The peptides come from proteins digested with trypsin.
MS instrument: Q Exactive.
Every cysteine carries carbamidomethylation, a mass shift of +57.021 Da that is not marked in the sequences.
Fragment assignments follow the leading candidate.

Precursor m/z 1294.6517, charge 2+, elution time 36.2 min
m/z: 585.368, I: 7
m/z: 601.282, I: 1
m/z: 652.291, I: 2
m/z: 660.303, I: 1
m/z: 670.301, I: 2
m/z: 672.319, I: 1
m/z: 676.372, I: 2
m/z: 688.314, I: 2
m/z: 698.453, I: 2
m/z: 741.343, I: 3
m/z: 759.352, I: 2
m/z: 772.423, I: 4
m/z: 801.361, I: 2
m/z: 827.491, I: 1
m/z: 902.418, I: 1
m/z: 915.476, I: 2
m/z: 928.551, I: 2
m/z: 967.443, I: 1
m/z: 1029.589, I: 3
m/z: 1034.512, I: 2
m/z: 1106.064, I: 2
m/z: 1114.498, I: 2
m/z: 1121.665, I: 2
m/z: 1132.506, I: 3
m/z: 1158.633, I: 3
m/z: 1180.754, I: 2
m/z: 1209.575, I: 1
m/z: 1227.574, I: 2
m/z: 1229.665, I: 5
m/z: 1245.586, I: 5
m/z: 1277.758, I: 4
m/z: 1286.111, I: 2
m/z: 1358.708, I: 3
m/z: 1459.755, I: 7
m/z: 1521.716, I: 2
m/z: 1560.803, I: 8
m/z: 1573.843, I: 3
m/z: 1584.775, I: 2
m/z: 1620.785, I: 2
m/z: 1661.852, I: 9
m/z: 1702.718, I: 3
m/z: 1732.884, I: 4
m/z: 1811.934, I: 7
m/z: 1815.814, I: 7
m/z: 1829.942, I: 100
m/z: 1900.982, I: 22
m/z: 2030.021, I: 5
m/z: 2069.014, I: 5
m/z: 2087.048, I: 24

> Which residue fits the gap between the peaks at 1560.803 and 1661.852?
The observed gap, 101.049, agrees with the residue mass of threonine (T), 101.048.

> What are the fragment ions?
585.368 -> y5, 698.453 -> y6, 827.491 -> y7, 1029.589 -> y9, 1158.633 -> y10, 1229.665 -> y11, 1358.708 -> y12, 1459.755 -> y13, 1560.803 -> y14, 1661.852 -> y15, 1732.884 -> y16, 1829.942 -> y17, 915.476 -> y17²⁺, 1900.982 -> y18, 2030.021 -> y19, 2087.048 -> y20, 688.314 -> b7, 759.352 -> b8, 1811.934 -> y17-H2O, 2069.014 -> y20-H2O, 670.301 -> b7-H2O, 741.343 -> b8-H2O, 601.282 -> int PATTTE

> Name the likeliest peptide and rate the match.
ATTEVGEAPATTTEAETTELPEIVK (high)